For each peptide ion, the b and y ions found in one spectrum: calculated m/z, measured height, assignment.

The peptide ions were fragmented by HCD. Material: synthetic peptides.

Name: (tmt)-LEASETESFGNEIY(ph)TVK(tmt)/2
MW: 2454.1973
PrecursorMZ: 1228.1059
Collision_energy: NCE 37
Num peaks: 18
343.254 350 b1
376.276 999 y1
472.297 619 b2
475.344 290 y2
543.334 270 b3
576.392 410 y3
630.366 230 b4
759.409 340 b5
819.422 270 y4
860.456 220 b6
932.506 100 y5
989.499 320 b7
1076.531 270 b8
1223.599 80 b9
1232.613 160 y8
1394.664 70 b11
1523.706 160 b12
1636.790 60 b13

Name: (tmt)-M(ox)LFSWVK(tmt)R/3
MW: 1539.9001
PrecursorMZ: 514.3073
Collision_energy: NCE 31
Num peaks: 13
175.119 999 y1
266.692 60 y2++
316.226 60 y3++
377.206 130 b1
409.266 160 y4++
452.782 90 y5++
490.290 270 b2
526.316 220 y6++
582.858 490 y7++
637.358 160 b3
683.901 440 b7++
724.390 290 b4
910.469 120 b5

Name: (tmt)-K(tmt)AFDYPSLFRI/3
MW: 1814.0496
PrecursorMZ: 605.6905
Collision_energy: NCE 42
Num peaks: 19
132.102 30 y1
294.218 90 b1++
329.736 80 b2++
403.270 80 b3++
435.271 40 y3
460.784 999 b4++
542.316 280 b5++
587.428 30 b1
590.842 80 b6++
634.358 310 b7++
635.388 80 y5
690.900 70 b8++
732.440 150 y6
764.434 150 b9++
895.504 320 y7
920.561 60 b4
1083.624 30 b5
1157.599 30 y9
1228.636 30 y10

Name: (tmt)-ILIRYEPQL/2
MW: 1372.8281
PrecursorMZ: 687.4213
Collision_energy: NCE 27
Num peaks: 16
260.160 30 y2
343.254 290 b1
357.213 569 y3
363.265 40 b4++
444.797 40 b5++
456.338 100 b2
486.256 20 y4
509.318 999 b6++
557.845 90 b7++
569.422 50 b3
621.874 589 b8++
725.523 30 b4
805.420 20 y6
918.504 50 y7
1017.629 100 b6
1031.588 140 y8

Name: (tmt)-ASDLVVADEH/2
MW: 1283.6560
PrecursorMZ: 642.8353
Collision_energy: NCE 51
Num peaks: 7
156.077 949 y1
285.119 20 y2
301.207 130 b1
388.239 70 b2
503.266 999 b3
616.350 250 b4
715.419 80 b5

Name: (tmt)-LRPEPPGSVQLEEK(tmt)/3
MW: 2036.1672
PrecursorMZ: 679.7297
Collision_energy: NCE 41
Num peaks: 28
250.181 80 b2++
253.163 50 y2++
298.708 50 b3++
343.254 180 b1
363.229 639 b4++
376.276 929 y1
411.755 440 b5++
460.282 190 b6++
488.793 350 b7++
499.355 280 b2
505.318 869 y2
532.309 659 b8++
581.843 140 b9++
596.408 70 b3
634.361 999 y3
645.872 390 b10++
656.869 50 y10++
702.414 30 b11++
725.451 689 b4
747.445 729 y4
875.504 210 y5
974.572 50 y6
976.578 200 b7
1063.610 380 b8
1118.625 50 y8
1162.678 200 b9
1290.737 60 b10
1312.731 60 y10

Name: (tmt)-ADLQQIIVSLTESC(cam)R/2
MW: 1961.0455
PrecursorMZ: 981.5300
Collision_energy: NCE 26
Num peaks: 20
175.119 210 y1
301.207 250 b1
416.234 999 b2
422.182 390 y3
529.318 320 b3
551.224 120 y4
652.272 150 y5
657.377 290 b4
765.356 60 y6
785.435 290 b5
852.388 390 y7
898.520 410 b6
951.456 260 y8
1011.604 270 b7
1064.541 300 y9
1110.672 330 b8
1177.625 120 y10
1197.704 70 b9
1305.683 110 y11
1546.826 110 y13

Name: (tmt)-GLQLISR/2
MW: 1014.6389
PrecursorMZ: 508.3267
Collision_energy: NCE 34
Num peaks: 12
175.119 689 y1
262.151 90 y2
287.192 90 b1
375.235 70 y3
400.276 160 b2
488.319 70 y4
528.334 619 b3
616.378 130 y5
641.418 999 b4
729.462 90 y6
754.502 509 b5
841.534 290 b6

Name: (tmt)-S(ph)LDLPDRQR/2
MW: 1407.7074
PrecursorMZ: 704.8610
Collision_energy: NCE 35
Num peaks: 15
175.119 420 y1
303.178 450 y2
392.725 390 y6++
397.169 130 b1
450.238 30 y7++
459.279 999 y3
506.780 60 y8++
510.253 20 b2
625.280 300 b3
671.358 130 y5
738.364 90 b4
784.442 629 y6
899.469 50 y7
950.443 50 b6
1012.553 30 y8